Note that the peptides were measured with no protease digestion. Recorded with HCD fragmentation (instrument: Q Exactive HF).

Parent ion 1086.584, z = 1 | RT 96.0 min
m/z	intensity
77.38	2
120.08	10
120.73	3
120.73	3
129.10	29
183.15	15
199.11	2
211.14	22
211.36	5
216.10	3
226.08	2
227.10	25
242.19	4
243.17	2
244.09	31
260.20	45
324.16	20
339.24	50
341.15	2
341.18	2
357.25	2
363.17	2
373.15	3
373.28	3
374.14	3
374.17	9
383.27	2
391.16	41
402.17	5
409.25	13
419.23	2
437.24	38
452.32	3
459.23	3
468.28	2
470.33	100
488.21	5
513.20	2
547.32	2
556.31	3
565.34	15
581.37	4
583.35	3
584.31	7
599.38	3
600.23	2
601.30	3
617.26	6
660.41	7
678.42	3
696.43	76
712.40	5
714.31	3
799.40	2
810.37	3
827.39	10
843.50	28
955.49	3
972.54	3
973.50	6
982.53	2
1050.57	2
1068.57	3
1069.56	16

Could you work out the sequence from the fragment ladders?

Precursor (1+) at m/z 1086.584: neutral mass 1085.577 Da.

y series, read from the C-terminus, beginning at water plus a proton (19.018):
y2 260.20: +241.18 = tentatively K + L/I, order unknown
y3 373.28: +113.08 = L/I
y4 470.33: +97.05 = P
y5 599.38: +129.05 = E
y6 696.43: +97.05 = P
y7 843.50: +147.07 = F
y8 972.54: +129.04 = E
Between the last y ion and the whole peptide (MH+): 114.04 = N

For the b series, read from the N-terminus and start from a proton (1.007):
b2 244.09: +243.08 = tentatively D + Q, or E + N, or G + W, order unknown
b3 391.16: +147.07 = F
b4 488.21: +97.05 = P
b5 617.26: +129.05 = E
b6 714.31: +97.05 = P
b7 827.39: +113.08 = L/I
b8 955.49: +128.10 = K
Difference between MH+ less water and the last b ion: 113.08 = L/I

Answer: the peptide is NEFPEPIKL, with calculated mass 1085.576 Da. These steps cannot tell L from I.

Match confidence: near certain
Peak assignments: 120.08 imm F, 183.15 internal-PI-CO, 199.11 internal-PE-CO, 211.14 internal-PI, 216.10 a2, 227.10 internal-PE, 242.19 y2-H2O, 244.09 b2, 260.20 y2, 324.16 internal-PEP, 339.24 internal-PIK, 363.17 a3, 373.28 y3, 374.17 internal-EFP, 391.16 b3, 437.24 internal-PEPI, 452.32 y4-H2O, 468.28 internal-EPIK, 470.33 y4, 488.21 b4, 565.34 internal-PEPIK, 581.37 y5-H2O, 599.38 y5, 600.23 b5-NH3, 617.26 b5, 678.42 y6-H2O, 696.43 y6, 714.31 b6, 799.40 a7, 810.37 b7-NH3, 827.39 b7, 843.50 y7, 955.49 b8, 972.54 y8, 1068.57 parent-H2O, 1069.56 parent-NH3